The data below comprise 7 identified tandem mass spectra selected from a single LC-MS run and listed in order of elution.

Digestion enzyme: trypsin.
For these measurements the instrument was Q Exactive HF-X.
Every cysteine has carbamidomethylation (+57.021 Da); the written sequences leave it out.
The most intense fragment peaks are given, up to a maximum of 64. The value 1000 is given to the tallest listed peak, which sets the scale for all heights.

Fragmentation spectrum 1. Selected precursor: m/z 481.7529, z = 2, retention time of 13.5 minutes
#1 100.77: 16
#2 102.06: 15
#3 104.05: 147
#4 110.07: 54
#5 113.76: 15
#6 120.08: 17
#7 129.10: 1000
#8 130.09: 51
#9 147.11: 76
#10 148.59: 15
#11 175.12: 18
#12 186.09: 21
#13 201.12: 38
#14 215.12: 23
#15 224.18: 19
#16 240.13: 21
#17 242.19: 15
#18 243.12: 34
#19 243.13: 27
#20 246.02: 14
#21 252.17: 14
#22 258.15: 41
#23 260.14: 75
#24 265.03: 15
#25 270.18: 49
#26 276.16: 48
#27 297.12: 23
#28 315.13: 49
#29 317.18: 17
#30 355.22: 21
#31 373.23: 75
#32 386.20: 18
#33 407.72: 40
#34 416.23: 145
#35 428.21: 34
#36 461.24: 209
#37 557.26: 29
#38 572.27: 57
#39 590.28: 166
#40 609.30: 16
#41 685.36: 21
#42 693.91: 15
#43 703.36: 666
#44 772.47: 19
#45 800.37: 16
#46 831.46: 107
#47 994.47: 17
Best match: MKLEGQEK (confident)
Mods: none | Formula: C40H71N11O14S | Intensity explained: 87% | Bonds covered: 6 of 7 | Measured neutral mass: 961.491 Da | Order taken from the database: G5-Q6
Assigned peaks: 147.11 y1, 276.16 y2, 461.24 y4, 590.28 y5, 703.36 y6, 831.46 y7, 416.23 y7 2+, 260.14 b2, 373.23 b3, 129.10 y1-H2O, 130.09 y1-NH3, 258.15 y2-H2O, 386.20 y3-H2O, 572.27 y5-H2O, 685.36 y6-H2O, 407.72 y7-NH3 2+, 243.12 b2-NH3, 355.22 b3-H2O, 186.09 internal-GQ, 242.19 internal-KL, 243.13 internal-LE, 297.12 internal-EGQ-H2O, 315.13 internal-EGQ, 428.21 internal-LEGQ, 102.06 Imm-E, 104.05 Imm-M

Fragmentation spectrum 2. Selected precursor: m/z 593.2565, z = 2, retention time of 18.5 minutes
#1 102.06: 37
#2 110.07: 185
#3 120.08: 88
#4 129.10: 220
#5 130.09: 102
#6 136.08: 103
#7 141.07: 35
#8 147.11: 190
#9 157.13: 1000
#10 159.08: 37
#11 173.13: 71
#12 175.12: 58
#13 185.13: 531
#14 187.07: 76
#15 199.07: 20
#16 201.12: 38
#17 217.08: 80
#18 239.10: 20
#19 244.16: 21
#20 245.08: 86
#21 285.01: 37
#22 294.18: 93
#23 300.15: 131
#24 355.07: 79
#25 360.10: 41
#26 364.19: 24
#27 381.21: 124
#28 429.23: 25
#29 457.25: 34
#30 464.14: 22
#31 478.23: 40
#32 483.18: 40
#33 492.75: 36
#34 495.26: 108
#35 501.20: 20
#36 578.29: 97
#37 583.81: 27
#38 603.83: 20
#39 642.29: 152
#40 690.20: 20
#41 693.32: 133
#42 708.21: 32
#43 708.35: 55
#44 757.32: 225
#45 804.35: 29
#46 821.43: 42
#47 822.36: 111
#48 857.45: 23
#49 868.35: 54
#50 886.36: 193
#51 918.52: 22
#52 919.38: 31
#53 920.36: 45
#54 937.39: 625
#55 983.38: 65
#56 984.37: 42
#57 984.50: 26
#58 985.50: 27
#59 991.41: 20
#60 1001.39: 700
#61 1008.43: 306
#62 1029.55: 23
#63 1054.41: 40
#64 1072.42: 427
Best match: LADEDM[Oxidation]NSFK (confident)
Mods: oxidation on M6 | Formula: C49H76N12O20S | Intensity explained: 83% | Bonds covered: 9 of 9 | Measured neutral mass: 1184.498 Da | Order taken from the database: none
Assigned peaks: 147.11 y1, 294.18 y2, 381.21 y3, 495.26 y4, 642.29 y5, 757.32 y6, 886.36 y7, 1001.39 y8, 501.20 y8 2+, 1072.42 y9, 185.13 b2, 300.15 b3, 129.10 y1-H2O, 130.09 y1-NH3, 364.19 y3-NH3, 478.23 y4-NH3, 578.29 y5-CH4SO, 693.32 y6-CH4SO, 822.36 y7-CH4SO, 868.35 y7-H2O, 937.39 y8-CH4SO, 983.38 y8-H2O, 984.37 y8-NH3, 1008.43 y9-CH4SO, 1054.41 y9-H2O, 157.13 a2, 159.08 internal-AD-CO, 187.07 internal-AD, 217.08 internal-DE-CO, 245.08 internal-DE, 360.10 internal-DED, 464.14 internal-DM[Oxidation]NS, 102.06 Imm-E, 120.08 Imm-F

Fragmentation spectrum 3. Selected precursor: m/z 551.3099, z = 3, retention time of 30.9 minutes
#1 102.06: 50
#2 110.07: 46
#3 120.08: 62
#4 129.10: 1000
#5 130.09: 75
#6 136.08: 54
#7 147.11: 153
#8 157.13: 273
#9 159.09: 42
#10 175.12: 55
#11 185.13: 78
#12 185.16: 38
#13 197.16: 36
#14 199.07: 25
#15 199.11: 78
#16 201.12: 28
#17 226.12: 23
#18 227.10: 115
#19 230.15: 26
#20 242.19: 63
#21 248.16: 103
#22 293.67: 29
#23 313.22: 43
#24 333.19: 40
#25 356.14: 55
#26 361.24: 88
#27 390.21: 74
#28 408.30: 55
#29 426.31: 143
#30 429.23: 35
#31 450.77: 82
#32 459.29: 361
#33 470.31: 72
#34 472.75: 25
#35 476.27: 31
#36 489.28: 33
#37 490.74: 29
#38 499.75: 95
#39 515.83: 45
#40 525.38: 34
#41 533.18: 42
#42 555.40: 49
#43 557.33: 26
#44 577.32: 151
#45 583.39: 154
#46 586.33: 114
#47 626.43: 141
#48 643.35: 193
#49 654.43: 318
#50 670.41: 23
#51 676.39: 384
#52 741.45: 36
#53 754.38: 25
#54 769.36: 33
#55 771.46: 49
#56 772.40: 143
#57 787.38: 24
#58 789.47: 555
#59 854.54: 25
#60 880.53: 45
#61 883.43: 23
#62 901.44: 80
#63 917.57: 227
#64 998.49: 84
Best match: RSLLLAPEEGPVSQR (confident)
Mods: none | Formula: C71H122N22O23 | Intensity explained: 28% | Bonds covered: 10 of 14 | Measured neutral mass: 1650.908 Da | Order taken from the database: R1-L4, S13-Q14
Assigned peaks: 175.12 y1, 390.21 y3, 489.28 y4, 586.33 y5, 293.67 y5 2+, 643.35 y6, 772.40 y7, 901.44 y8, 998.49 y9, 499.75 y9 2+, 470.31 b4, 583.39 b5, 654.43 b6, 880.53 b8, 754.38 y7-H2O, 883.43 y8-H2O, 490.74 y9-H2O 2+, 555.40 a5, 626.43 a6, 356.14 internal-PEE, 102.06 Imm-E

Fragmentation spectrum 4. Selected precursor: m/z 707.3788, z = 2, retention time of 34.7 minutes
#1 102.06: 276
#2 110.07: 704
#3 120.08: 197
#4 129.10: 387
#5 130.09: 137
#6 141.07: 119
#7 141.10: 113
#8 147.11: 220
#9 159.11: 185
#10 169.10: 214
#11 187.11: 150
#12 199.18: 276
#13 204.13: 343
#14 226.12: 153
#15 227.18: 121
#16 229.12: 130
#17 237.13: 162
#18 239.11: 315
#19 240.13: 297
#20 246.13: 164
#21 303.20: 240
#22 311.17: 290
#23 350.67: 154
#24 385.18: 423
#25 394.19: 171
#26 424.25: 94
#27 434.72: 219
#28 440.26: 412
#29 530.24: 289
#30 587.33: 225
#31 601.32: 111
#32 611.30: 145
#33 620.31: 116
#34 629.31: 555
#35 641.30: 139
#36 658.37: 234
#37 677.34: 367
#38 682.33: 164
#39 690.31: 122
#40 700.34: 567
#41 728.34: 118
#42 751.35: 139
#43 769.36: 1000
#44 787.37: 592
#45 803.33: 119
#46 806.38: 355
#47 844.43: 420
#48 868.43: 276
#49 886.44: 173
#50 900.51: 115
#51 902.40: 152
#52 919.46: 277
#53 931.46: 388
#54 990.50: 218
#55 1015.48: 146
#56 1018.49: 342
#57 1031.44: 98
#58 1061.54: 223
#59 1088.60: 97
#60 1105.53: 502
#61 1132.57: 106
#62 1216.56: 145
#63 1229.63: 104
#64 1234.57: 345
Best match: ALPAAAIEGPAYNR (fairly confident)
Mods: none | Formula: C63H100N18O19 | Intensity explained: 13% | Bonds covered: 8 of 13 | Measured neutral mass: 1412.743 Da | Order taken from the database: A1-L2, P10-R14
Assigned peaks: 620.31 y5, 677.34 y6, 806.38 y7, 919.46 y8, 990.50 y9, 1061.54 y10, 1132.57 y11, 1229.63 y12, 424.25 b5, 102.06 Imm-E
Probable second peptide in the scan: HTFSGVASVESSSGEAFHVGK, 3+, precursor 707.34. Ions: 147.11 y1, 204.13 y2, 239.11 b2, 303.20 y3, 440.26 y4, 530.24 b5, 587.33 y5, 629.31 b6, 658.37 y6, 700.34 b7, 787.37 b8, 844.43 y8, 886.44 b9, 931.46 y9, 1015.48 b10, 1018.49 y10, 1105.53 y11, 1234.57 y12

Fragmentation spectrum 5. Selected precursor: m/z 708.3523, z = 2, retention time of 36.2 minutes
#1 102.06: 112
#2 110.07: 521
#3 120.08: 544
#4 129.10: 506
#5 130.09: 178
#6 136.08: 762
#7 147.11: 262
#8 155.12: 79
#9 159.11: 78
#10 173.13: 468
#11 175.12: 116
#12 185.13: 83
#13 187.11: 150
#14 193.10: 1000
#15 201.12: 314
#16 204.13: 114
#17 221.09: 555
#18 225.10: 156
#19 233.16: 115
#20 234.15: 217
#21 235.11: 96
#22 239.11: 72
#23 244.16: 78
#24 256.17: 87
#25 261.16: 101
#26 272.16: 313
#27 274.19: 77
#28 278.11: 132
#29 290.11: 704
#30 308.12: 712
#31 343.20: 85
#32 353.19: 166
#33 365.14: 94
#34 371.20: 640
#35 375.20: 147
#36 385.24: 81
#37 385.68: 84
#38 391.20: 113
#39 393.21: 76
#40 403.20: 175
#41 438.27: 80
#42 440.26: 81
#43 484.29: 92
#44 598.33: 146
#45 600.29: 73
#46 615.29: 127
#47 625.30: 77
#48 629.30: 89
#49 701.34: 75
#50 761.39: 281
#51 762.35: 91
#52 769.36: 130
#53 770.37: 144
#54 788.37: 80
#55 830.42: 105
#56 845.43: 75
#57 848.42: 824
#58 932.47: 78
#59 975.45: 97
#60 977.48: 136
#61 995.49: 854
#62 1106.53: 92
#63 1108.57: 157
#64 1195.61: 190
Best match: GYSLFSYNIHSK (confident)
Mods: none | Formula: C66H94N16O19 | Intensity explained: 78% | Bonds covered: 10 of 11 | Measured neutral mass: 1414.690 Da | Order taken from the database: G1-Y2
Assigned peaks: 147.11 y1, 234.15 y2, 371.20 y3, 484.29 y4, 598.33 y5, 761.39 y6, 848.42 y7, 995.49 y8, 1108.57 y9, 1195.61 y10, 221.09 b2, 308.12 b3, 129.10 y1-H2O, 130.09 y1-NH3, 353.19 y3-H2O, 830.42 y7-H2O, 977.48 y8-H2O, 290.11 b3-H2O, 403.20 b4-H2O, 193.10 a2, 173.13 internal-SL-CO, 201.12 internal-SL, 225.10 internal-HS, 233.16 internal-LF-CO, 235.11 internal-FS, 261.16 internal-LF, 278.11 internal-YN, 365.14 internal-SYN, 391.20 internal-YNI, 110.07 Imm-H, 120.08 Imm-F, 136.08 Imm-Y

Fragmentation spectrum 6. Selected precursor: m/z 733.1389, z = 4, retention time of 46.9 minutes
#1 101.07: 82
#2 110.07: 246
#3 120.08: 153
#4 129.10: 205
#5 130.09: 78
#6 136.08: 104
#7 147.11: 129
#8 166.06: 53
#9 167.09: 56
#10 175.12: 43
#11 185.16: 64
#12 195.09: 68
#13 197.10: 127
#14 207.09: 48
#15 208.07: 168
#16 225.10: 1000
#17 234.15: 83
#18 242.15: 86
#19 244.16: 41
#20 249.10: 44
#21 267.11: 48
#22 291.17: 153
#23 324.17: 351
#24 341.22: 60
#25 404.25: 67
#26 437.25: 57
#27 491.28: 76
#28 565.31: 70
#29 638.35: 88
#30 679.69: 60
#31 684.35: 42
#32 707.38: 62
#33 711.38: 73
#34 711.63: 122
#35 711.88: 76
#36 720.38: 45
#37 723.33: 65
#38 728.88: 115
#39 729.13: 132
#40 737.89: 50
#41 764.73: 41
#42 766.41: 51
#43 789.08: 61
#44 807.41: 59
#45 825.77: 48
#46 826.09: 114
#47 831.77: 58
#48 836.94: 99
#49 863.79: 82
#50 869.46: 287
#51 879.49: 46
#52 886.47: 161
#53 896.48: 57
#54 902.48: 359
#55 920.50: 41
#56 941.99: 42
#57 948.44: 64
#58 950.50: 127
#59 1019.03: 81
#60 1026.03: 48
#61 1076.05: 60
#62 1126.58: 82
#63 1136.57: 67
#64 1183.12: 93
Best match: SHVLQLTNHQVHRLEEELQFSLGSK (confident)
Mods: none | Formula: C128H205N39O40 | Intensity explained: 79% | Bonds covered: 19 of 24 | Measured neutral mass: 2928.526 Da | Order taken from the database: H12-E17
Assigned peaks: 147.11 y1, 234.15 y2, 291.17 y3, 404.25 y4, 491.28 y5, 638.35 y6, 766.41 y7, 879.49 y8, 836.94 y14 2+, 886.47 y15 2+, 950.50 y16 2+, 1019.03 y17 2+, 679.69 y17 3+, 1076.05 y18 2+, 1126.58 y19 2+, 1183.12 y20 2+, 789.08 y20 3+, 831.77 y21 3+, 869.46 y22 3+, 902.48 y23 3+, 711.38 y24 4+, 225.10 b2, 324.17 b3, 437.25 b4, 565.31 b5, 1026.03 b17 2+, 684.35 b17 3+, 764.73 b19 3+, 129.10 y1-H2O, 130.09 y1-NH3, 941.99 y16-NH3 2+, 207.09 b2-H2O, 197.10 a2, 728.88 parent-NH3 4+, 242.15 internal-LQ, 341.22 internal-VLQ, 101.07 Imm-Q, 110.07 Imm-H, 120.08 Imm-F, 711.63 y24 4+ 13C, 711.88 y24 4+ 13C2, 729.13 parent-NH3 4+ 13C

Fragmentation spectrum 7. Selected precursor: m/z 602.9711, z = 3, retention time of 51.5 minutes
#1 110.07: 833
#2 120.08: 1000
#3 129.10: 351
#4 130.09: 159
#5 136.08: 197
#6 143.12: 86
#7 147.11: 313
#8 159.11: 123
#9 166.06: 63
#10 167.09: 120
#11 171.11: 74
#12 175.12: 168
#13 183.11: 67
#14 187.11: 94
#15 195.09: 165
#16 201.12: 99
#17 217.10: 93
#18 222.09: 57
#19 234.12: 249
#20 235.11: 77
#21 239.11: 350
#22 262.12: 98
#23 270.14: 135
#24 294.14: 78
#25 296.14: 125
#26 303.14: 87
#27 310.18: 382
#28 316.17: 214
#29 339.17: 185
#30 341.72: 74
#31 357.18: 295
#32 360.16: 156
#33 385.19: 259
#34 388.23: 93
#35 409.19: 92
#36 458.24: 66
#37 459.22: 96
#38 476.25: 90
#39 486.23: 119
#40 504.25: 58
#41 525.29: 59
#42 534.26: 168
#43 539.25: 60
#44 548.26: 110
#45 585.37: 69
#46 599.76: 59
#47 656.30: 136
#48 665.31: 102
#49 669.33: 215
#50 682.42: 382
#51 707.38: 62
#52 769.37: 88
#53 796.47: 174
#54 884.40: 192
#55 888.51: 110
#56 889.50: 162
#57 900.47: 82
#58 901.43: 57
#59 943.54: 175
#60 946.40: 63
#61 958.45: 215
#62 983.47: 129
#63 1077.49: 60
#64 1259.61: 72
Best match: THGLLGQFFHPFDYK (fairly confident)
Mods: none | Formula: C88H119N21O21 | Intensity explained: 40% | Bonds covered: 6 of 14 | Measured neutral mass: 1805.891 Da | Order taken from the database: T1-H2, L4-Q7, F8-H10, P11-D13
Assigned peaks: 147.11 y1, 310.18 y2, 669.33 y5, 239.11 b2, 296.14 b3, 707.38 b7, 129.10 y1-H2O, 130.09 y1-NH3, 360.16 internal-PFD, 110.07 Imm-H, 120.08 Imm-F, 136.08 Imm-Y
Probable second peptide in the scan: NFFNPPIISR, 2+, precursor 602.83. Ions: 175.12 y1, 262.12 b2, 409.19 b3, 585.37 y5, 682.42 y6, 796.47 y7, 943.54 y8